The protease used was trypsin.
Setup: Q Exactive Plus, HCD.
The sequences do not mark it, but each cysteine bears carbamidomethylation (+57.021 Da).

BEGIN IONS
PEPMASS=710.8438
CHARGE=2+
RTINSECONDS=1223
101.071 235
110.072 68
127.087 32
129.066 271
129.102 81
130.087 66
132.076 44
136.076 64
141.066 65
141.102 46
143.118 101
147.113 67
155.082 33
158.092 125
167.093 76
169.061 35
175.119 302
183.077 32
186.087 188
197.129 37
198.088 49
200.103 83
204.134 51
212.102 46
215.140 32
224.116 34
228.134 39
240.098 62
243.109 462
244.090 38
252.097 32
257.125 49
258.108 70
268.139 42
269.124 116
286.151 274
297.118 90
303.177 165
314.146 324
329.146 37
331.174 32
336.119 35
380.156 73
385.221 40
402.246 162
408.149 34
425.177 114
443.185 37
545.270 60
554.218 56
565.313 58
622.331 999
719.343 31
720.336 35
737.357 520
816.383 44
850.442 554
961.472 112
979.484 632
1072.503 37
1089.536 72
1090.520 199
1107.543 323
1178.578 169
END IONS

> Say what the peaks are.
y1 (175.12), y2 (303.18), y3 (402.25), y4 (565.31), y5 (622.33), y6 (737.36), y7 (850.44), y8 (979.48), y9 (1107.54), y10 (1178.58), b2 (129.07), b3 (243.11), b4 (314.15), y1-NH3 (158.09), y2-NH3 (286.15), y3-NH3 (385.22), y6-H2O (719.34), y6-NH3 (720.34), y8-H2O (961.47), y9-H2O (1089.54), y9-NH3 (1090.52), y9-H2O²⁺ (545.27), b4-NH3 (297.12), b5-NH3 (425.18), b6-NH3 (554.22), a2 (101.07), internal-AN (186.09), internal-AQ (200.10), internal-VQ (228.13), internal-QE-H2O (240.10), internal-ANA (257.13), internal-QE (258.11), internal-AQE (329.15), internal-DGY (336.12), internal-NAQE (443.19), Y immonium (136.08)

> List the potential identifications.
1. GANAQELDGYVQR | 0.99

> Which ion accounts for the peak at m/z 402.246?
m/z 402.246 is y3: the last 3 residues (VQR), charge 1+.

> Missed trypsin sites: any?
It has none.